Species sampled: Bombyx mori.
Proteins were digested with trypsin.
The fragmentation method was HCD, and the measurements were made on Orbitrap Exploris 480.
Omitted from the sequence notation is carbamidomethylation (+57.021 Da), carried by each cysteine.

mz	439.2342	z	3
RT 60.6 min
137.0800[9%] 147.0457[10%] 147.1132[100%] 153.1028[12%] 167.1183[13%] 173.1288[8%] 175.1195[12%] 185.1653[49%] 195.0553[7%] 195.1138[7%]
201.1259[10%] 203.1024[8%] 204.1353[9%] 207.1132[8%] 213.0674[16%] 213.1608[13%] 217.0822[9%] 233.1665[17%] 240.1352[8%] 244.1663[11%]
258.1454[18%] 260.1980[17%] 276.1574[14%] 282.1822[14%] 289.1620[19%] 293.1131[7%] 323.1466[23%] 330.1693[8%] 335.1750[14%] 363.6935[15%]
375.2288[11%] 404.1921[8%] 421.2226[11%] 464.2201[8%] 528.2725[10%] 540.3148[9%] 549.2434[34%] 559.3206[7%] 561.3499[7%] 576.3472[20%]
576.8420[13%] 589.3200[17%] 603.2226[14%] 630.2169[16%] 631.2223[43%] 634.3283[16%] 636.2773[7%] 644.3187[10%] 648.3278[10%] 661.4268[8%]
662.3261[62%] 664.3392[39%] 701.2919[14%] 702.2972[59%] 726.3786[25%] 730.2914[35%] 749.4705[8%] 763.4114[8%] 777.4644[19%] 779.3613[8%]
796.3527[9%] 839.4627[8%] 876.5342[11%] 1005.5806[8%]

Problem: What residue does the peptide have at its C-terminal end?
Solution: K, lysine.

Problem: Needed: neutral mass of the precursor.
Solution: From (m/z − 1.00728) × 3 we get 1314.681 Da.

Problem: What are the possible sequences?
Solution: {"IFSEIHAEELK": "99%"}

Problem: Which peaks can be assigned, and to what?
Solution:
- y(1), 147.1132
- y(2), 260.1980
- y(5), 589.3200
- y(6), 726.3786
- y(6) 2+, 363.6935
- y(7), 839.4627
- y(9) 2+, 528.2725
- a(2), 233.1665

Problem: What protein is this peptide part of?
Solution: AAA+ ATPase domain-containing protein (A0A8R2HQM3), residues 431 to 441; it is shared, with other genes numbering 1.

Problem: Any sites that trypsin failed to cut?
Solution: None.

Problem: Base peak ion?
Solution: The identity of the m/z 147.1132 peak is y(1): the last residue (K), charge 1+.